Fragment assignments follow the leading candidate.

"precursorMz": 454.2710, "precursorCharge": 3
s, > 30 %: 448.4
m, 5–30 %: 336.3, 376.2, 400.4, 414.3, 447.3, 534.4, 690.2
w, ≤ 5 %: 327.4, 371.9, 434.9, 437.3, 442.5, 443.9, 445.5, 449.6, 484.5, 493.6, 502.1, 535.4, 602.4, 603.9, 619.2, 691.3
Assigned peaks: 376.2 y1 +K[TMT6plex]; 447.3 y2 +A; 534.4 y3 +S; 336.3 y4(2+) +H; 619.2 b3 +[TMT6plex]-EFL; 690.2 b4 +A; 414.3 b5(2+) +H; 448.4 precursor-H2O(3+); 535.4 y3 13C; 691.3 b4 13C
Sequence: [TMT6plex]-EFLAHSAK[TMT6plex] 99%
PTMs: a TMT 6/10/11-plex tag on the N-terminus and a TMT 6/10/11-plex tag on K8
Chemical formula: C57[13C]8H103N13[15N]2O16
Calculated mass: 1359.7916 Da
Precursor error: -0.3 ppm
Explained intensity: 84%
Backbone bonds with an ion: 5 of 7
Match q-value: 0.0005
Protein match: THO complex subunit 3 (THOC3, Q96J01)
Species: Homo sapiens
Stretches of unproven order: E1-L3

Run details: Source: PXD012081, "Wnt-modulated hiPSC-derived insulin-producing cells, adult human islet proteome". Taxon: Homo sapiens. Proteins were cut into peptides with trypsin. Mass spectrometer: Orbitrap Fusion. Fragmentation method: CID. MS2 resolution: low (0.5 m/z tolerance).